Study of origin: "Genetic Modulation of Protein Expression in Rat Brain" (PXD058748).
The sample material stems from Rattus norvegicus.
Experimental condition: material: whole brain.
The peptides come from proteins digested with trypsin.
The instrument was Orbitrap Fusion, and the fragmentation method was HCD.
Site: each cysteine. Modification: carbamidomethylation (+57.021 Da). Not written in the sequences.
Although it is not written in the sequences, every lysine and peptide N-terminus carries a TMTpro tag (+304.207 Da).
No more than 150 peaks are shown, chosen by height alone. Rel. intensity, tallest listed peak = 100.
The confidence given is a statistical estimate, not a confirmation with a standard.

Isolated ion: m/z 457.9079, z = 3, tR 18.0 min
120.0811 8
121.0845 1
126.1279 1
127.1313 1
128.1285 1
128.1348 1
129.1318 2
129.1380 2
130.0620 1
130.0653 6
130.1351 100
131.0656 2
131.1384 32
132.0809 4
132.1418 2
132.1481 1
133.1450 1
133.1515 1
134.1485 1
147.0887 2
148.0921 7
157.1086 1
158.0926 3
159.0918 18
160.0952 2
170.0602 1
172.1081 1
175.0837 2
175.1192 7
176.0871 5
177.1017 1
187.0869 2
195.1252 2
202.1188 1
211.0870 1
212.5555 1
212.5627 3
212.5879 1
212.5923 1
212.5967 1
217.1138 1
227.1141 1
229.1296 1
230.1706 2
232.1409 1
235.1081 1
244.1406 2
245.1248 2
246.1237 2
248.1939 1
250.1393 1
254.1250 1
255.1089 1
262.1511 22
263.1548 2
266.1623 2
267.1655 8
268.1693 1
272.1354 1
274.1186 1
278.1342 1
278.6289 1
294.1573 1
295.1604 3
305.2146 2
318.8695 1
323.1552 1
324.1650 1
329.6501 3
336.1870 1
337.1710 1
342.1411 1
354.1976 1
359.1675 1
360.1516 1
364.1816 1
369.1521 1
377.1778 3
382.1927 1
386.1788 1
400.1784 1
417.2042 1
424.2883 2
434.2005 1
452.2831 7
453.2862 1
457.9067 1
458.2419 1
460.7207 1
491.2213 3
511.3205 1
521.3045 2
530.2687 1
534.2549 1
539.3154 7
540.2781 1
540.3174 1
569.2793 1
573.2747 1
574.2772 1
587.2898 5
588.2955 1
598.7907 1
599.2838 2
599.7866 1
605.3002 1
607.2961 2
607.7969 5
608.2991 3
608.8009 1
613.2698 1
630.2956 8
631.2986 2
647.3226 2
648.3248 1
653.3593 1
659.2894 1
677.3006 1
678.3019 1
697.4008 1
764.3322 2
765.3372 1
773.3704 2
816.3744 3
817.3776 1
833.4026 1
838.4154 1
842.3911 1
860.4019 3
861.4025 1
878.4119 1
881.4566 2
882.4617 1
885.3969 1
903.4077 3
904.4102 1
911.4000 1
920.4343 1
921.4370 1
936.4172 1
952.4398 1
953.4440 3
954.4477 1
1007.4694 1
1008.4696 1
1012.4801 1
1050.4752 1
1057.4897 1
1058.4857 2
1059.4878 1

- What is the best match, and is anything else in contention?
  FSWGGRDSR
P(correct): 0.99
Other possibilities: none

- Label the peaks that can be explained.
  175.12 y(1) | 262.15 y(2) | 377.18 y(3) | 647.32 y(6) | 324.17 y(6)++ | 833.40 y(7) | 417.20 y(7)++ | 920.43 y(8) | 460.72 y(8)++ | 452.28 b(1) | 539.32 b(2) | 157.11 y(1)-H2O | 158.09 y(1)-NH3 | 244.14 y(2)-H2O | 245.12 y(2)-NH3 | 359.17 y(3)-H2O | 360.15 y(3)-NH3 | 573.27 y(5)-NH3 | 630.30 y(6)-NH3 | 816.37 y(7)-NH3 | 903.41 y(8)-NH3 | 521.30 b(2)-H2O | 424.29 a(1) | 511.32 a(2) | 697.40 a(3) | 457.91 precursor+++ | 246.12 int(SW-CO) | 272.14 int(RD) | 274.12 int(SW) | 386.18 int(GGRD) | 120.08 Imm-F | 159.09 Imm-W | 305.21 cleaved tag | 126.13 reporter | 127.13 reporter | 128.13 reporter | 128.13 reporter | 129.13 reporter | 129.14 reporter | 130.14 reporter | 131.14 reporter | 132.14 reporter | 132.15 reporter | 133.15 reporter | 133.15 reporter | 134.15 reporter | 121.08 Imm-F isotope | 160.10 Imm-W isotope | 263.15 y(2) isotope | 453.29 b(1) isotope | 458.24 precursor+++ isotope | 540.32 b(2) isotope | 574.28 y(5)-NH3 isotope | 631.30 y(6)-NH3 isotope | 648.32 y(6) isotope | 817.38 y(7)-NH3 isotope | 904.41 y(8)-NH3 isotope | 921.44 y(8) isotope